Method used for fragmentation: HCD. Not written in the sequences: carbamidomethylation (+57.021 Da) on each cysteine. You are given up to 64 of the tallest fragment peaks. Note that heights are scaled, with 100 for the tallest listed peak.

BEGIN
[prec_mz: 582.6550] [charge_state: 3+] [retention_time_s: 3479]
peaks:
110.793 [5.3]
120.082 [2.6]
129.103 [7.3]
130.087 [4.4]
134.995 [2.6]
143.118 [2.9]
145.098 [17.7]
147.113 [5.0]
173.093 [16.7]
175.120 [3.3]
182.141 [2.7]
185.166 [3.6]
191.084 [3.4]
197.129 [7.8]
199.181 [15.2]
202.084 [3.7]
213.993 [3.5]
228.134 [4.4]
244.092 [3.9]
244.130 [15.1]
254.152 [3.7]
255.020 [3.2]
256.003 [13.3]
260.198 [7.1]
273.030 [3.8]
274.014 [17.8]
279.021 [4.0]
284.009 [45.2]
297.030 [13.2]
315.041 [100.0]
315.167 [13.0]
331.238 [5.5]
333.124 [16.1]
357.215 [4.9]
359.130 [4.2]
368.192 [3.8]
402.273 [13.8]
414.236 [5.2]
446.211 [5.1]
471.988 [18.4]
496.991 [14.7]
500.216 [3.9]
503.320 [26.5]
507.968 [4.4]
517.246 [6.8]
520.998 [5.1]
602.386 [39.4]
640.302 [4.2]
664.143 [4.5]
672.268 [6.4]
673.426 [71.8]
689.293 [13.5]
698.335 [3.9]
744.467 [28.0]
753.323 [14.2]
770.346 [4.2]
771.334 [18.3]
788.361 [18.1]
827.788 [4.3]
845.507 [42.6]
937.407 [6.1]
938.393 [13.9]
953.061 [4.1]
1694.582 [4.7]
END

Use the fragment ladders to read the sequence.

Taking the precursor at m/z 582.6550 with its charge of 3+, we get a neutral mass of 1744.943 Da.

The y ladder begins at 19.018 (water plus a proton) and is read from the C-terminus:
y1 147.113: +128.095 = K
y2 260.198: +113.085 = L/I
y3 331.238: +71.040 = A
y4 402.273: +71.035 = A
y5 503.320: +101.047 = T
y6 602.386: +99.066 = V
y7 673.426: +71.040 = A
y8 744.467: +71.041 = A
y9 845.507: +101.040 = T
How far from the last y ion to MH+? 900.44 = residues not identified by this step

b series, read from the N-terminus, starting from a proton (1.007):
b? 333.124: +332.117 = residues not identified by this step
b? 446.211: +113.087 = L/I
b? 517.246: +71.035 = A
b? 689.293: +172.047 = tentatively D + G, order unknown
b? 788.361: +99.068 = V

The complement of y 845.507 lies 113.09 from b 788.361: L/I

These steps get as far as <gap 332.117>LA<gap 172.047>VLTAAVTAALK, leaving the gaps open. Leu and Ile weigh the same, so both are written L.

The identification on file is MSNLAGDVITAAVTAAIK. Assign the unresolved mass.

- MSN: calculated 332.115, observed 332.117
- GD: calculated 172.048, observed 172.047
Whole peptide: calculated 1744.939 Da, measured 1744.943.

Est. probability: 0.99
Assignments:
| m/z | ion |
|---|---|
| 673.426 | y7+ |
| 845.507 | y9+ |
| 602.386 | y6+ |
| 744.467 | y8+ |
| 503.320 | y5+ |
| 771.334 | b8-NH3+ |
| 788.361 | b8+ |
| 145.098 | internal TA-CO |
| 173.093 | internal TA |
| 333.124 | b3+ |
| 244.130 | internal TAA |
| 402.273 | y4+ |
| 689.293 | b7+ |
| 315.167 | internal SNL |
| 129.103 | y1-H2O+ |
| 260.198 | y2+ |
| 517.246 | b5+ |
| 672.268 | b7-NH3+ |
| 331.238 | y3+ |
| 446.211 | b4+ |
| 147.113 | y1+ |
| 357.215 | internal ITAA |
| 130.087 | y1-NH3+ |
| 228.134 | internal NL |
| 770.346 | b8-H2O+ |
| 500.216 | b5-NH3+ |
| 244.092 | internal AGD |
| 202.084 | internal SN |
| 191.084 | a2+ |